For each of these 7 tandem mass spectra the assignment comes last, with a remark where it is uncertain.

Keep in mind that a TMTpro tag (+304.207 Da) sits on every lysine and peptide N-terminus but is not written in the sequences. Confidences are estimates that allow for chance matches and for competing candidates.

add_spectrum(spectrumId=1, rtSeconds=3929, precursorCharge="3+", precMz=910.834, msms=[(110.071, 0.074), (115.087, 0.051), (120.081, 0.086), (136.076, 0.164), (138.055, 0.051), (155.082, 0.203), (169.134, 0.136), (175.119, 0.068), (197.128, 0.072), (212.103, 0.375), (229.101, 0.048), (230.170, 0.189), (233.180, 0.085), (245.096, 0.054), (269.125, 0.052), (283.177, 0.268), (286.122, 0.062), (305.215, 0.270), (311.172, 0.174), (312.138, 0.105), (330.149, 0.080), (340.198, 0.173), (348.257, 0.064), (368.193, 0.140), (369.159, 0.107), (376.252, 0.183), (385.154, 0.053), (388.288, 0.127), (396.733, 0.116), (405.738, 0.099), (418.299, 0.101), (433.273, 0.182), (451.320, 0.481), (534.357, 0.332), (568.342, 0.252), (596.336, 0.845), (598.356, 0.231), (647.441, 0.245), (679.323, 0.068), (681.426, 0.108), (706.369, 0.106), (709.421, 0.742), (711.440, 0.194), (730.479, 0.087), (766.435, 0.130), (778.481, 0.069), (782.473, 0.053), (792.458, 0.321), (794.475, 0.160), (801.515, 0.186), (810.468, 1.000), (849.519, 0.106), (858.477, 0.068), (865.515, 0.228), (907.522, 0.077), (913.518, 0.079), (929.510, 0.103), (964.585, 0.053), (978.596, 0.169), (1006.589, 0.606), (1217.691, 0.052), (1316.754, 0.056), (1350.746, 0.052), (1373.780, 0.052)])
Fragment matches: 451.320 y(1), 598.356 y(2), 711.440 y(3), 858.477 y(4), 929.510 y(5), 376.252 b(1), 433.273 b(2), 596.336 b(3), 709.421 b(4), 810.468 b(5), 907.522 b(6), 1006.589 b(7), 1217.691 b(10), 1316.754 b(11), 1373.780 b(12), 534.357 y(2)-64, 647.441 y(3)-64, 794.475 y(4)-64, 865.515 y(5)-64, 964.585 y(6)-64, 1350.746 y(10)-64, 792.458 b(5)-18, 348.257 a(1), 568.342 a(3), 681.426 a(4), 782.473 a(5), 978.596 a(7), 155.082 int(PG), 169.134 int(PV-28), 197.128 int(PV), 212.103 int(PGG), 229.101 int(PM), 286.122 int(GPM), 311.172 int(VPGG), 312.138 int(PMT-18), 330.149 int(PMT), 368.193 int(PGGVG), 136.076 imm. Y, 305.215 cleaved tag
Peptide: AGYITPVPGGVGPMTVAM[Oxidation]LM[Oxidation]K
Confidence: 95%
Could also be: AGYITPVPGGVGPM[Oxidation]TVAMLM[Oxidation]K 5%
Formula: C110[13C]14H206N24[15N]4O33S3; Protein: Bifunctional methylenetetrahydrofolate dehydrogenase/cyclohydrolase, mitochondrial (MTHFD2, P13995); Precursor neutral mass: 2729.480 Da

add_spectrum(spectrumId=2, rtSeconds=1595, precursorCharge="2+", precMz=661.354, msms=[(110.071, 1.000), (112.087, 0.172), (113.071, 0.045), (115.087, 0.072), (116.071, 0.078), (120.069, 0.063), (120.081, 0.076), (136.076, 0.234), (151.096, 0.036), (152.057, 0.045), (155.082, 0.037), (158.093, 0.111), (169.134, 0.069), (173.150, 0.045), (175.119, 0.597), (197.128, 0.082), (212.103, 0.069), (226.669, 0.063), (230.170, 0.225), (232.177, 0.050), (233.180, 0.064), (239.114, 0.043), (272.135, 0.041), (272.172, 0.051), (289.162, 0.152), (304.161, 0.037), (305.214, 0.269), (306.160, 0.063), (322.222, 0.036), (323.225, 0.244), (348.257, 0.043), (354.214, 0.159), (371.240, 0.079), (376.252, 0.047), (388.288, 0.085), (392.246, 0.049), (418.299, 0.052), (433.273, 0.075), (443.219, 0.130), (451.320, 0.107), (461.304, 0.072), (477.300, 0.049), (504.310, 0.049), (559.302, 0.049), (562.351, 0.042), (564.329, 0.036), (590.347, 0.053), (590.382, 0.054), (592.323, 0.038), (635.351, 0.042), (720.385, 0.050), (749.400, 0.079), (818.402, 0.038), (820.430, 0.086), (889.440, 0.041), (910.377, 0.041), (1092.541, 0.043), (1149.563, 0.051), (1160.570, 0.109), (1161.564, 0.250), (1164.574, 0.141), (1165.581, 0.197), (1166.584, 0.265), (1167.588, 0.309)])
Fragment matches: 175.119 y(1), 371.240 y(3), 559.302 y(5), 818.402 y(7), 889.440 y(8), 433.273 b(1), 504.310 b(2), 635.351 b(3), 820.430 b(5), 158.093 y(1)-17, 354.214 y(3)-17, 112.087 imm. R-17, 305.214 cleaved tag
Peptide: QAMQGMPVR
Confidence: 99%
Formula: C49[13C]7H97N15[15N]2O15S2; Protein: Metastasis-associated protein MTA3 (MTA3, Q9BTC8); Precursor neutral mass: 1320.693 Da

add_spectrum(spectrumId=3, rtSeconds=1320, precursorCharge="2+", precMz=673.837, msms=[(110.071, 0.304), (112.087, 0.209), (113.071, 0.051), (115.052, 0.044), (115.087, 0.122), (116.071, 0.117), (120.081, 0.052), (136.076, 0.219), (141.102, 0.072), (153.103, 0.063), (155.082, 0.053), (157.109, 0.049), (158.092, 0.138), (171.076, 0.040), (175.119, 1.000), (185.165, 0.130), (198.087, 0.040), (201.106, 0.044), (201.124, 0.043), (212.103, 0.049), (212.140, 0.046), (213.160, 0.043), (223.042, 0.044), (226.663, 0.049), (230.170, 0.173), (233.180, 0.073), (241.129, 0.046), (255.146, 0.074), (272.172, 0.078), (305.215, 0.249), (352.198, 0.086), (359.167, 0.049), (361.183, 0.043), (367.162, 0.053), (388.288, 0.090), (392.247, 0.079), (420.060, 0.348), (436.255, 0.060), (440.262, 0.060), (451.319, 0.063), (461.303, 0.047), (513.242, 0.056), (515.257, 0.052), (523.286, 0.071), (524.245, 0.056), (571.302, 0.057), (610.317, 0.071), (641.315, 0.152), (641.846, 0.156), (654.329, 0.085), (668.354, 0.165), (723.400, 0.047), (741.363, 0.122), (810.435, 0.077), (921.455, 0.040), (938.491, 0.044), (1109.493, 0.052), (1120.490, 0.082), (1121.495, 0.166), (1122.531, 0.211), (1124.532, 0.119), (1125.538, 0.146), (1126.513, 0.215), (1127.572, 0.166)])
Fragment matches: 175.119 y(1), 436.255 b(1), 523.286 b(2), 610.317 b(3), 723.400 b(4), 810.435 b(5), 938.491 b(6), 157.109 y(1)-18, 158.092 y(1)-17, 112.087 imm. R-17, 305.215 cleaved tag
Peptide: MSSLSQSM[Oxidation]R
Confidence: 99%
Formula: C47[13C]7H96N14[15N]2O19S2; Protein: Uveal autoantigen with coiled-coil domains and ankyrin repeats (UACA, Q9BZF9); Precursor neutral mass: 1345.659 Da

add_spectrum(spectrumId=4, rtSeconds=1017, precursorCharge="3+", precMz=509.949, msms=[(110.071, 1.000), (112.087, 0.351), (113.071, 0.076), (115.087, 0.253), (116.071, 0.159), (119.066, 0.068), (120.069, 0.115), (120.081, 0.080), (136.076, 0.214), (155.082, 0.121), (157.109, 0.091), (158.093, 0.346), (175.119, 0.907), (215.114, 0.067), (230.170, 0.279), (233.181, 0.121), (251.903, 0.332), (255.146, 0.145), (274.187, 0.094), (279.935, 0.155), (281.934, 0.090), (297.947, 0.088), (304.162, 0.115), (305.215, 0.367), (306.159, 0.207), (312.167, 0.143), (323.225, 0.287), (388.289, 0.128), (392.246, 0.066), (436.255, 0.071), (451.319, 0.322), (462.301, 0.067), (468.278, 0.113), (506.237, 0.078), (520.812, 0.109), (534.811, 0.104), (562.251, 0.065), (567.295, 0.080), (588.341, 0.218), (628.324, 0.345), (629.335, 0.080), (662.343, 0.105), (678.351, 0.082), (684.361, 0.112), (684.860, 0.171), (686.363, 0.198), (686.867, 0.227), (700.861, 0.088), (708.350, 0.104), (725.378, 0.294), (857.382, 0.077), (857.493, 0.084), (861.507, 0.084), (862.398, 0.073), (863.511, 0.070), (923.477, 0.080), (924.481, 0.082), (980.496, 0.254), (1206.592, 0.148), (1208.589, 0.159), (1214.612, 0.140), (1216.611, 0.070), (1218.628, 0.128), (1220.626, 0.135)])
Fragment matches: 175.119 y(1), 628.324 y(6), 725.378 y(7), 923.477 y(9), 980.496 y(10), 392.246 b(1), 534.811 b(8)^2, 157.109 y(1)-18, 158.093 y(1)-17, 255.146 y(2)-17, 312.167 y(3)-17, 708.350 y(7)-17, 588.341 b(3)-17, 112.087 imm. R-17, 305.215 cleaved tag, 924.481 y(9) iso1
Peptide: SRGPTPPAMGPR
Confidence: 99%
Formula: C59[13C]7H111N19[15N]2O18S; Protein: MAP7 domain-containing protein 1 (MAP7D1, Q3KQU3); Precursor neutral mass: 1526.825 Da

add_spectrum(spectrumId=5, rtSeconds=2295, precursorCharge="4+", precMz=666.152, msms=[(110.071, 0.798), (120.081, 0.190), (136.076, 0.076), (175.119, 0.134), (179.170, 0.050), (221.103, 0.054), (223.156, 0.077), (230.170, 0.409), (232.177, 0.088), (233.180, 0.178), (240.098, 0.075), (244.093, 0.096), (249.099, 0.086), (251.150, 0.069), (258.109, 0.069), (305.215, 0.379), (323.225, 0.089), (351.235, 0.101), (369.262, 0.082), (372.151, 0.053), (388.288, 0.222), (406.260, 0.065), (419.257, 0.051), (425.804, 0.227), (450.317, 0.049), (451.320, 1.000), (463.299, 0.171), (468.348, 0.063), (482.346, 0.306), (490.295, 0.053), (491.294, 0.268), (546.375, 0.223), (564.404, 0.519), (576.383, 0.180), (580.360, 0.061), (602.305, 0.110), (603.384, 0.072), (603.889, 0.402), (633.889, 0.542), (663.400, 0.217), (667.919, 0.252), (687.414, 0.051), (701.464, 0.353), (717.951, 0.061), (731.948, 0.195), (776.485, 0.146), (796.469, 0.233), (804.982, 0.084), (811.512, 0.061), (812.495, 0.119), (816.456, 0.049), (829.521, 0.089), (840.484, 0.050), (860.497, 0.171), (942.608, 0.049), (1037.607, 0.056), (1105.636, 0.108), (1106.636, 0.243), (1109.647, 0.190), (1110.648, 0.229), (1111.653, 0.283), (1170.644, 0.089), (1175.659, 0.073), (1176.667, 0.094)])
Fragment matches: 451.320 y(1), 564.404 y(2), 701.464 y(3), 351.235 y(3)^2, 829.521 y(4), 942.608 y(5), 369.262 b(1)^2, 425.804 b(2)^2, 482.346 b(3)^2, 546.375 b(4)^2, 603.889 b(5)^2, 667.919 b(6)^2, 731.948 b(7)^2, 796.469 b(8)^2, 860.497 b(9)^2, 811.512 y(4)-18, 812.495 y(4)-17, 223.156 int(HL-28), 240.098 int(QE-18), 244.093 int(QD), 251.150 int(HL), 258.109 int(QE), 372.151 int(QDQ), 110.071 imm. H, 305.215 cleaved tag
Peptide: KLIQDQQEQIQHLK
Confidence: 99%
Formula: C100[13C]21H204N26[15N]6O33; Protein: DNA repair protein RAD50 (RAD50, Q92878); Precursor neutral mass: 2660.579 Da

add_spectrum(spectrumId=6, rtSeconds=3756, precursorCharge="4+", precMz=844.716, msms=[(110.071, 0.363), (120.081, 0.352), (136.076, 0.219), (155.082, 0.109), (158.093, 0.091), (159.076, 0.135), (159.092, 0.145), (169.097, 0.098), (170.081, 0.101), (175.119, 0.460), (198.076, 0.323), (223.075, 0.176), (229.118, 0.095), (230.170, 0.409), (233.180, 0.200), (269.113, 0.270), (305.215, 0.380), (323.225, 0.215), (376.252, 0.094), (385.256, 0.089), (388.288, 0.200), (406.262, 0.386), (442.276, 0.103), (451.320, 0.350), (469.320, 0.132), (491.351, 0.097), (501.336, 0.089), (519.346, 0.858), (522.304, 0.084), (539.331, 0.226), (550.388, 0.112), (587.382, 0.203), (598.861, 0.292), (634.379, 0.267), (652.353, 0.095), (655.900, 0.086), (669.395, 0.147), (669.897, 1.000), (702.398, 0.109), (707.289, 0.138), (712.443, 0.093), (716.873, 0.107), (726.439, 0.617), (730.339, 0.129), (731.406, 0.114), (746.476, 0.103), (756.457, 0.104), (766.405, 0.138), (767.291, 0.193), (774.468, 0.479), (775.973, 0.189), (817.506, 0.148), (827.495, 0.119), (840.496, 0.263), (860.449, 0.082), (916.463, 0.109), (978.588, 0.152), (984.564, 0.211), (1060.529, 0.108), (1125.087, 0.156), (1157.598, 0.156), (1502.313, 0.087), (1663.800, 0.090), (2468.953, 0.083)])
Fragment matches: 175.119 y(1), 731.406 y(7), 860.449 y(8), 1060.529 y(10), 766.405 y(18)^3, 158.093 y(1)-17, 305.215 cleaved tag
Peptide: KNLDVMKEAM[Oxidation]VQAEEAAAEITR
Confidence: 35%
Could also be: KNLDVM[Oxidation]KEAMVQAEEAAAEITR 25%; something else 40%
Precursor neutral mass: 3374.835 Da

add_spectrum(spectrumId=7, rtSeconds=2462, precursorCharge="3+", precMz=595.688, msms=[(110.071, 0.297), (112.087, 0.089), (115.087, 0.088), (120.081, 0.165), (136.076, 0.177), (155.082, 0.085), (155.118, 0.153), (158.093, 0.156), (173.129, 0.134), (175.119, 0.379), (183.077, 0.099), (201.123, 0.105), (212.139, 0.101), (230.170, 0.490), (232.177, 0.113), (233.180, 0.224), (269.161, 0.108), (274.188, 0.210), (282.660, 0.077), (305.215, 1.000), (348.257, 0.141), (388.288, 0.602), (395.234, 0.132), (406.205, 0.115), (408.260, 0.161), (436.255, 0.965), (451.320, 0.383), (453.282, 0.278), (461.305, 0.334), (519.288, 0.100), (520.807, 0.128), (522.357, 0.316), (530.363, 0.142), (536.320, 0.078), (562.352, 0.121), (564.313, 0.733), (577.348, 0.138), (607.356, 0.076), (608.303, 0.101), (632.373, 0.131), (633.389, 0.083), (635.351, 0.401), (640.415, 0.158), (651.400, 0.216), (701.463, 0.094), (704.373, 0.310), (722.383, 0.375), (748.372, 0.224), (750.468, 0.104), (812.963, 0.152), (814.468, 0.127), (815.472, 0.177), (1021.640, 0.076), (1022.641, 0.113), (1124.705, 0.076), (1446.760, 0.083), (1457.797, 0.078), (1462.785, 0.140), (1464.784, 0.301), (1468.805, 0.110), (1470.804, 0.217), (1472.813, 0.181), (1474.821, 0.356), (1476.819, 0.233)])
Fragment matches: 175.119 y(1), 406.205 y(4), 519.288 y(5), 632.373 y(6), 608.303 b(3), 520.807 b(4)^2, 577.348 b(5)^2, 158.093 y(1)-17, 112.087 imm. R-17, 305.215 cleaved tag
Peptide: GMDKILLSSGR
Confidence: 85%
Could also be: something else 15%
Formula: C65[13C]14H139N17[15N]4O22S; Protein: T-complex protein 1 subunit beta (CCT2, P78371); Precursor neutral mass: 1784.042 Da

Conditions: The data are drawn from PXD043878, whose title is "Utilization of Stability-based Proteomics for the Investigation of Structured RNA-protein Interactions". The sample analysed here came from Homo sapiens. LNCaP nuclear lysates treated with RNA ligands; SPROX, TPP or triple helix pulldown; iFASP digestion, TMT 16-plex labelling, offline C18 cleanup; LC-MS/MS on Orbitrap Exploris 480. The sample was digested using trypsin. Instrument: Orbitrap Exploris 480; fragmentation: HCD.